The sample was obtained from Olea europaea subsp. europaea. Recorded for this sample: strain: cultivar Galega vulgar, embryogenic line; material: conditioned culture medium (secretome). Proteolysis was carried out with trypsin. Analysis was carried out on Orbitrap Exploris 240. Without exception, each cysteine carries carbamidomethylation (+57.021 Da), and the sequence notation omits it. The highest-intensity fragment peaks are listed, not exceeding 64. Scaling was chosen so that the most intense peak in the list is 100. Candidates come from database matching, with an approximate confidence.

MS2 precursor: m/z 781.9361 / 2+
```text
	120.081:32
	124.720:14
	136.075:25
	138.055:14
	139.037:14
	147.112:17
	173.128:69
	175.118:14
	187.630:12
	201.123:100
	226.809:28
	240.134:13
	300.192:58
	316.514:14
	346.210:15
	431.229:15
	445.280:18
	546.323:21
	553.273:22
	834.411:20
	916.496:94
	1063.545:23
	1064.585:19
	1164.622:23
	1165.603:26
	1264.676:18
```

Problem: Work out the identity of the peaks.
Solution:
m/z 147.11: y1+ +K
m/z 346.21: y4+ +GAA
m/z 445.28: y5+ +V
m/z 546.32: y6+ +T
m/z 916.50: y10+
m/z 1063.55: y11+ +F
m/z 1164.62: y12+ +T
m/z 201.12: b2+ +SL
m/z 300.19: b3+ +V
m/z 173.13: a2+
m/z 120.08: imm F

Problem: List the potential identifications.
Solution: SLVVTFPMAATVGAAK - 99%

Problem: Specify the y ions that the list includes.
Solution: y1, y4, y5, y6, y10, y11 and y12.